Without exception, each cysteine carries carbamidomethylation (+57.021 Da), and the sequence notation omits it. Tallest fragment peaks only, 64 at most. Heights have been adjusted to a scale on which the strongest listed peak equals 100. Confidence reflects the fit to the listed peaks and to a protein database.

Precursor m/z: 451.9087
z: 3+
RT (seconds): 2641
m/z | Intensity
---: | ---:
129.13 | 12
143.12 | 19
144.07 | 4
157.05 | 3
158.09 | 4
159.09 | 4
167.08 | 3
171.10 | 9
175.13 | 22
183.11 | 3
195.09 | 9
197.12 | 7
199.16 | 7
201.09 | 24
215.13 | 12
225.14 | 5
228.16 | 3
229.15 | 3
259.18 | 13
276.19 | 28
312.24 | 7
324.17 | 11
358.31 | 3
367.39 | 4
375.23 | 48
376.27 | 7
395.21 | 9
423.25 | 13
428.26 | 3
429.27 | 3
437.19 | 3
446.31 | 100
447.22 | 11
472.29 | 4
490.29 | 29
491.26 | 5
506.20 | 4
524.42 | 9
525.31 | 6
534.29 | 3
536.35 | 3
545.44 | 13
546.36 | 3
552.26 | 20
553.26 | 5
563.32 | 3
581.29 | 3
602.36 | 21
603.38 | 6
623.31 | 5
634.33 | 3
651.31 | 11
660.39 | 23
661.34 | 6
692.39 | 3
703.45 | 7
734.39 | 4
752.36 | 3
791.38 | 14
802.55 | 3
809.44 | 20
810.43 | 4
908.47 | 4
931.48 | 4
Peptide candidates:
1) DLGHEVTGVAVTR - 99%
Modifications: none | Elemental formula: C57H96N18O20 | Theoretical neutral mass: 1352.7048 Da | Precursor mass error: -0.4 ppm | Matched intensity: 70% | Measured neutral mass: 1352.704 Da
Annotated peaks:
446.31: y4
375.23: y3
490.29: b10^2
276.19: y2
201.09: a2
175.13: y1
602.36: y6
552.26: b5
809.44: b8
791.38: b8-H2O
423.25: b4
259.18: y2-NH3
545.44: y5
651.31: b6
447.22: y4 M+1
395.21: a4
703.45: y7
376.27: y3 M+1
603.38: y6 M+1
553.26: b5 M+1
158.09: y1-NH3
734.39: b7-H2O
810.43: b8 M+1
908.47: b9
931.48: y9
229.15: b2
546.36: y5 M+1
429.27: y4-NH3
802.55: y8
534.29: b5-H2O
563.32: y11^2
752.36: b7
428.26: y4-H2O

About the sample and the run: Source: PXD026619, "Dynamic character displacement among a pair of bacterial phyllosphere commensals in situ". Species in the dataset: Rhizobium sp. Leaf68 and Sphingomonas sp. Leaf257. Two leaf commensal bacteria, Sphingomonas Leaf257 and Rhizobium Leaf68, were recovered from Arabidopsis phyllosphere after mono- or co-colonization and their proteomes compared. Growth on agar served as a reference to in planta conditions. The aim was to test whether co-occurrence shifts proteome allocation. The protease here was trypsin. The fragmentation method was HCD, and the measurements were made on Orbitrap Fusion. The fragment scans are low resolution (about ±0.5 m/z).